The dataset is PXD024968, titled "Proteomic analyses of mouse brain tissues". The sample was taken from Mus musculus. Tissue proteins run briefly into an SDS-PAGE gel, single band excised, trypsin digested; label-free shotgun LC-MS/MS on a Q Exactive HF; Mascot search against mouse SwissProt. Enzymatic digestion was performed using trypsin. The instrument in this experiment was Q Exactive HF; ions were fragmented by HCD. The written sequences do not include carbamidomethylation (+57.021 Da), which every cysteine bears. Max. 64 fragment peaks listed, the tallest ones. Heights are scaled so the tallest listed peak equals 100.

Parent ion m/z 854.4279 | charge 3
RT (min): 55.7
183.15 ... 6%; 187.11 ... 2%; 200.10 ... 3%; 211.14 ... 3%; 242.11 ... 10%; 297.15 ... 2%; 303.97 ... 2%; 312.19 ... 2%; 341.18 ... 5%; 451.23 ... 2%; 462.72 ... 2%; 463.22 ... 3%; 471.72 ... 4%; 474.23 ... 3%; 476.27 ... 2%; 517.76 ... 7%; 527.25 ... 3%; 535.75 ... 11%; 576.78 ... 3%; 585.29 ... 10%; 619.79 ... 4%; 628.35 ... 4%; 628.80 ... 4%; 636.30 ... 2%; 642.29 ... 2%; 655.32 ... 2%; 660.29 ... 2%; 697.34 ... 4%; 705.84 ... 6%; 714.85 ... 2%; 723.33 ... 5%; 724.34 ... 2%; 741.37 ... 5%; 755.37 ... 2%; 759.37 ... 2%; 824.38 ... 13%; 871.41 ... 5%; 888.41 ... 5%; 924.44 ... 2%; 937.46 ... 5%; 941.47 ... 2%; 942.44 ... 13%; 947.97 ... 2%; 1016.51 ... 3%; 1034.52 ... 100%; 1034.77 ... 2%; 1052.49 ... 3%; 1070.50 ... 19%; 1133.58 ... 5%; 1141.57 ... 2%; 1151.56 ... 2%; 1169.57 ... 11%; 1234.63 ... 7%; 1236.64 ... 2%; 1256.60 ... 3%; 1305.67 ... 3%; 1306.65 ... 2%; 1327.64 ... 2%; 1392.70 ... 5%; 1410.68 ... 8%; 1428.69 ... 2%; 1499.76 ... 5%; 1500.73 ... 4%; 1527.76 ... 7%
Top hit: ETSRPNWAQVSATVPITSCTVEK
Assignment confidence: near certain
Mods: only the fixed ones
Formula: C109H177N31O38S
Error: +1.1 ppm
Matched intensity: 84%
Residues whose order the peaks leave open: E1-R4, P5-W7, T20-K23
Assignments:
| m/z | ion |
|---|---|
| 183.15 | PI-28 internal |
| 187.11 | VS internal |
| 200.10 | AQ internal |
| 211.14 | PI internal |
| 312.19 | PIT internal |
| 462.72 | b8-18^2 |
| 463.22 | b8-18^2+i |
| 471.72 | b8^2 |
| 474.23 | b4 |
| 476.27 | y4 |
| 517.76 | y9^2 |
| 527.25 | b9-17^2 |
| 535.75 | b9^2 |
| 576.78 | b10-17^2 |
| 585.29 | b10^2 |
| 619.79 | b11-18^2 |
| 628.80 | b11^2 |
| 636.30 | y5 |
| 655.32 | b12-18^2 |
| 705.84 | b13-18^2 |
| 714.85 | b13^2 |
| 723.33 | y6 |
| 755.37 | b14-18^2 |
| 824.38 | y7 |
| 871.41 | b7 |
| 924.44 | b8-18 |
| 937.46 | y8 |
| 942.44 | b8 |
| 1016.51 | y9-18 |
| 1034.52 | y9 |
| 1052.49 | b9-18 |
| 1070.50 | b9 |
| 1133.58 | y10 |
| 1141.57 | a10 |
| 1151.56 | b10-18 |
| 1169.57 | b10 |
| 1234.63 | y11 |
| 1256.60 | b11 |
| 1305.67 | y12 |
| 1327.64 | b12 |
| 1392.70 | y13 |
| 1410.68 | b13-18 |
| 1428.69 | b13 |
| 1499.76 | a14 |
| 1527.76 | b14 |